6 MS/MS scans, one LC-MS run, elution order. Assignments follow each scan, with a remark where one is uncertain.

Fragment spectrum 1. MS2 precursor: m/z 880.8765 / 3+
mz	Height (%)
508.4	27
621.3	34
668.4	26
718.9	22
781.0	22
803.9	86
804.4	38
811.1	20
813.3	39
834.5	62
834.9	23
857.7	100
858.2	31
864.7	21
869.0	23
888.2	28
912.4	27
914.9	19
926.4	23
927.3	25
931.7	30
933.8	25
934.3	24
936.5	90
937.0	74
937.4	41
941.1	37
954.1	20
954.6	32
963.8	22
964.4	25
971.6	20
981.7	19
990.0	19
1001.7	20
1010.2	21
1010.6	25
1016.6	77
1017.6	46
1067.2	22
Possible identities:
1) (+304.21)-K(+304.21)EVTVAVTSTPNAILGK(+304.21) (confidence 0.50)
2) something unlisted (confidence 0.50)
Fragment ions: [(508.4, "y_2"), (621.3, "y_3"), (1016.6, "y_7"), (888.2, "y_15^2"), (668.4, "b_7^2"), (718.9, "b_8^2"), (813.3, "b_10^2"), (954.1, "b_13^2"), (1010.6, "b_14^2"), (1067.2, "b_15^2"), (1001.7, "b_14-18^2"), (1017.6, "y_7 M+1")]

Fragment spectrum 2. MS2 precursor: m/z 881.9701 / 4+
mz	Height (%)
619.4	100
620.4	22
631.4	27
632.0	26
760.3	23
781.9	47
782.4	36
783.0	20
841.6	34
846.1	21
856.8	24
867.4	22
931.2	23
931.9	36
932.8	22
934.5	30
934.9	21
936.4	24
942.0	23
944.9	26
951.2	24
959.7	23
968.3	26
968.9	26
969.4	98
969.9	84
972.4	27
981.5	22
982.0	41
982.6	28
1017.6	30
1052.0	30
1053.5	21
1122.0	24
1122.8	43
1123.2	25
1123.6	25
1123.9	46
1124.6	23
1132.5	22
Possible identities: no reliable match

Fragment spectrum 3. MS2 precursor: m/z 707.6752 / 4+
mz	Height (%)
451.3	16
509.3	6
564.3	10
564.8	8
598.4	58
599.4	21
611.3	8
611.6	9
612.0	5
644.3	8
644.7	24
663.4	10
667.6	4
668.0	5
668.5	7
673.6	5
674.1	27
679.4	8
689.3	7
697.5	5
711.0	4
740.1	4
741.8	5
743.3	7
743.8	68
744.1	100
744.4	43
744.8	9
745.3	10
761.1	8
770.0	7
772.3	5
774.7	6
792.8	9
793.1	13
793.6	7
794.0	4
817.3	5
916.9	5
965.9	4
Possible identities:
1) (+304.21)-IYNK(+304.21)PPPEGNIVAQVFK(+304.21) with an M+1 precursor (confidence 0.80)
2) (+304.21)-IYN(+0.98)K(+304.21)PPPEGNIVAQVFK(+304.21) (confidence 0.05)
3) (+304.21)-IYNK(+304.21)PPPEGN(+0.98)IVAQVFK(+304.21) (confidence 0.05)
Fragment ions (first sequence): [(451.3, "y_1"), (598.4, "y_2"), (697.5, "y_3"), (612.0, "y_8^2"), (774.7, "b_8^2"), (679.4, "y_3-18"), (744.4, "y_11-18^2"), (793.1, "y_12-18^2"), (599.4, "y_2 M+1")]

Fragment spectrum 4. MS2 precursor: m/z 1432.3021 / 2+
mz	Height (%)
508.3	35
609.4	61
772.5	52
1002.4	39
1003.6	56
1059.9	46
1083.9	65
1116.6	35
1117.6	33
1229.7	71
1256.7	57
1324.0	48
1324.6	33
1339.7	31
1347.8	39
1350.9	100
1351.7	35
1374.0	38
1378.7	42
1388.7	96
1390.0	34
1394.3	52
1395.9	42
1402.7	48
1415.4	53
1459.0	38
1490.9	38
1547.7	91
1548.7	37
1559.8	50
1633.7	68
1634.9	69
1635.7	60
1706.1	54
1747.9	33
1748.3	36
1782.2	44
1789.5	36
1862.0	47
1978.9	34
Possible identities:
1) (+304.21)-TAALQNVNISGSFELQ(+0.98)LYTGK(+304.21) (confidence 0.95)
Fragment ions: [(508.3, "y_2"), (609.4, "y_3"), (772.5, "y_4"), (1256.7, "y_8"), (1490.9, "y_10"), (1547.7, "y_11"), (1634.9, "y_12"), (1747.9, "y_13"), (1862.0, "y_14"), (1116.6, "b_8"), (1229.7, "b_9"), (1978.9, "b_16"), (1548.7, "y_11 M+1"), (1635.7, "y_12 M+1")]

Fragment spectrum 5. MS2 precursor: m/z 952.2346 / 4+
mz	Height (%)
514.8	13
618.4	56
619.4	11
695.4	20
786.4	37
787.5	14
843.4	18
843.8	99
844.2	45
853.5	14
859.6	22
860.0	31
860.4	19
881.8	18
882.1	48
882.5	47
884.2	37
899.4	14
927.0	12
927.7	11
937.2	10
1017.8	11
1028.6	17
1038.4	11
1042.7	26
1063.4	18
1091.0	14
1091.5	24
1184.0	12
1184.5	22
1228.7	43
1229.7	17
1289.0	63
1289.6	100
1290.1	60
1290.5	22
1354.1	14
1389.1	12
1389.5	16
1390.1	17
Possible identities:
1) (+304.21)-SLLPALEAEPLWATVFGSQ(+0.98)SHHEVTM(+15.99)SYPMR (confidence 0.25)
2) (+304.21)-SLLPALEAEPLWATVFGSQSHHEVTM(+15.99)SYPMR with an M+1 precursor (confidence 0.05)
3) something unlisted (confidence 0.70)
Fragment ions (first sequence): [(882.1, "y_15^2"), (1091.5, "y_19^2"), (1184.5, "y_20^2"), (1289.6, "y_22^2"), (860.0, "y_22^3"), (1354.1, "y_23^2"), (1390.1, "y_24^2"), (927.0, "y_24^3"), (618.4, "b_3"), (786.4, "b_5"), (899.4, "b_6"), (1028.6, "b_7"), (1228.7, "b_9"), (619.4, "b_3 M+1"), (787.5, "b_5 M+1"), (1229.7, "b_9 M+1")]

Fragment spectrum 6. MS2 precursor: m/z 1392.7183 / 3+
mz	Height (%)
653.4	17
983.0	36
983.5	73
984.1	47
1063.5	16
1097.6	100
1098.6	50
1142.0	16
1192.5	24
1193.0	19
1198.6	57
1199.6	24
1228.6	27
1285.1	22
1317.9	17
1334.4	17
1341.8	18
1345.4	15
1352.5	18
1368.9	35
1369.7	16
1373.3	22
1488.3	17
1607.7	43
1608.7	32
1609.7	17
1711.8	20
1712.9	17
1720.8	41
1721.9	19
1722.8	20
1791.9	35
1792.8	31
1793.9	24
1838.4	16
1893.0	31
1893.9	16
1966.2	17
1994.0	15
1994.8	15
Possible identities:
1) (+304.21)-AFDFQGTC(+57.02)NYVLATTGC(+57.02)PGVNTQGLTPFTVTTK(+304.21) with an M+1 precursor (confidence 0.60)
2) (+304.21)-AFDFQGTC(+57.02)NYVLATTGC(+57.02)PGVN(+0.98)TQGLTPFTVTTK(+304.21) (confidence 0.15)
3) something unlisted (confidence 0.25)
Fragment ions (first sequence): [(653.4, "y_3"), (1097.6, "y_7"), (1198.6, "y_8"), (1368.9, "y_10"), (1711.8, "y_13"), (983.5, "y_16^2"), (1063.5, "y_17^2"), (1142.0, "y_19^2"), (1192.5, "y_20^2"), (1228.6, "y_21^2"), (1285.1, "y_22^2"), (1334.4, "y_23^2"), (1345.4, "b_9"), (1607.7, "b_11"), (1720.8, "b_12"), (1791.9, "b_13"), (1893.0, "b_14"), (1994.0, "b_15"), (1098.6, "y_7 M+1"), (1199.6, "y_8 M+1"), (1369.7, "y_10 M+1"), (1608.7, "b_11 M+1"), (1712.9, "y_13 M+1"), (1721.9, "b_12 M+1"), (1792.8, "b_13 M+1"), (1893.9, "b_14 M+1"), (1994.8, "b_15 M+1")]

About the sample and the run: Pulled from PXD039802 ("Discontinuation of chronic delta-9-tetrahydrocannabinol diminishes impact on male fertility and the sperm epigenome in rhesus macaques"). The sample was taken from Macaca mulatta. Digestion protease: trypsin. Spectra from Orbitrap Fusion. MS2 resolution: low (0.5 m/z tolerance).